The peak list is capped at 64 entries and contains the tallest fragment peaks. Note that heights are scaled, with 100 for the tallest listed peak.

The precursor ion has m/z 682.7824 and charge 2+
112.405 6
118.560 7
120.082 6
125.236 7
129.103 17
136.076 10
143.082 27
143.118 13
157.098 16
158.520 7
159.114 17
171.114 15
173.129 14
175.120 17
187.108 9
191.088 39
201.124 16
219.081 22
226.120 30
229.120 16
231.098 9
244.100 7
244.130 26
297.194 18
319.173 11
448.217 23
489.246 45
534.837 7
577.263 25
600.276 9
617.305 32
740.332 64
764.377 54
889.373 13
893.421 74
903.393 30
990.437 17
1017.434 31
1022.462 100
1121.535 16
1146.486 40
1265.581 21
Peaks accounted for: 175.12 -> y1+ +R, 319.17 -> y3+ +SG, 448.22 -> y4+ +E, 577.26 -> y5+ +Q[Deamidated], 740.33 -> y6+ +Y, 903.39 -> y7+ +Y, 1017.43 -> y8+ +N, 1146.49 -> y9+ +E, 219.08 -> b2+ +SM, 191.09 -> a2+, 136.08 -> immonium Y
Possible sequences:
* SMENYYQ[Deamidated]ESGR | 99%
Modified residues: deamidation on Q7
Molecular formula: C56H81N15O23S
Intensity explained: 32%
Cleavages seen: 8 of 10
Measured neutral mass: 1363.550 Da

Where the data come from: The sample derives from Homo sapiens. Sample details: strain: RKO; material: cell lysate; health: colorectal cancer; treatment: glyceraldehyde 3-phosphate. Cleavage enzyme: trypsin. Setup: Orbitrap Fusion Lumos, HCD.